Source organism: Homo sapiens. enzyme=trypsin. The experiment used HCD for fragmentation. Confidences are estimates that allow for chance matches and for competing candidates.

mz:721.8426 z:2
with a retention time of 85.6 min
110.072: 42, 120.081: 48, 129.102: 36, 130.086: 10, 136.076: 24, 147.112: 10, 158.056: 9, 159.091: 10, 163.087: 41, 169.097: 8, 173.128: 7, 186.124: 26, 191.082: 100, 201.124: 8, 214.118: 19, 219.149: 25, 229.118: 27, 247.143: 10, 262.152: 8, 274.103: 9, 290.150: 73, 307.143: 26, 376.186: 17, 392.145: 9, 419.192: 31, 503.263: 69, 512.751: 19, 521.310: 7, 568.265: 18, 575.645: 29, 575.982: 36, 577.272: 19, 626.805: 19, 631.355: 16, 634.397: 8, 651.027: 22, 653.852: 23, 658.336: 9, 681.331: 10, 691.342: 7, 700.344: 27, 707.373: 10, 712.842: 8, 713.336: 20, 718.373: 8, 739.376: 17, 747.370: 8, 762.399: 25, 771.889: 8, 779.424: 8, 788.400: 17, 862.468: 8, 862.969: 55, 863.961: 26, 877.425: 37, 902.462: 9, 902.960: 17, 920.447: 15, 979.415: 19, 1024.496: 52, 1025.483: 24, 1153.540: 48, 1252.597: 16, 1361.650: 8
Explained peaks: [(147.11, "y1"), (307.14, "y2"), (503.26, "y4"), (631.36, "y5"), (762.40, "y6"), (877.43, "y7"), (1024.50, "y8"), (512.75, "y8 2+"), (1153.54, "y9"), (577.27, "y9 2+"), (1252.60, "y10"), (626.81, "y10 2+"), (191.08, "b1"), (290.15, "b2"), (419.19, "b3"), (129.10, "y1-H2O"), (130.09, "y1-NH3"), (568.27, "y9-H2O 2+"), (163.09, "a1"), (262.15, "a2"), (712.84, "prec-H2O 2+"), (713.34, "prec-NH3 2+"), (201.12, "VE-CO internal"), (229.12, "VE internal"), (376.19, "VEF internal"), (392.15, "EFD internal"), (120.08, "imm. F")]
Interpretation: [Carbamyl]-FVEFDMKPVC[Carbamidomethyl]K, probability 99%
Calculated mass: 1441.6734 Da | Intensity explained: 56% | Bonds covered: 9 of 10